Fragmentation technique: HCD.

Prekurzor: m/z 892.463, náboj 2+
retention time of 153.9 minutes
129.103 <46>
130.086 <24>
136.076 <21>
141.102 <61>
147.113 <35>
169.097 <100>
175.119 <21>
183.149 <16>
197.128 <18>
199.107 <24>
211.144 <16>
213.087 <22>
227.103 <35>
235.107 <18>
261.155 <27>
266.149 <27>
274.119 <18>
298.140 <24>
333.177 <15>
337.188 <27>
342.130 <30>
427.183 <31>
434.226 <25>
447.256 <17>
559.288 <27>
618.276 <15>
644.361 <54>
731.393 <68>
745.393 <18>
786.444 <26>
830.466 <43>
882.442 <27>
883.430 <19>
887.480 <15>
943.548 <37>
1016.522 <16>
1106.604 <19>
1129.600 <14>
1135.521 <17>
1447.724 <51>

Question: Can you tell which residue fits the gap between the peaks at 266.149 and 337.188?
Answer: Subtraction gives 71.039, which matches the residue mass of alanine (A) (71.037).

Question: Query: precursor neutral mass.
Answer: Neutral mass = 2 × (m/z − 1.00728) = 1782.911 Da.

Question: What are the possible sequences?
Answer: PAPAPDEYLVSPITGEK
Match confidence: 99%

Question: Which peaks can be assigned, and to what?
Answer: 129.103 y1-H2O, 130.086 y1-NH3, 136.076 Imm-Y, 141.102 a2, 147.113 y1, 169.097 b2, 183.149 internal PI-CO, 211.144 internal PI, 213.087 internal PD, 266.149 b3, 333.177 y3, 337.188 b4, 342.130 internal PDE, 434.226 y4, 618.276 internal PDEYL, 644.361 y6, 731.393 y7, 830.466 y8, 943.548 y9, 1106.604 y10, 1447.724 y13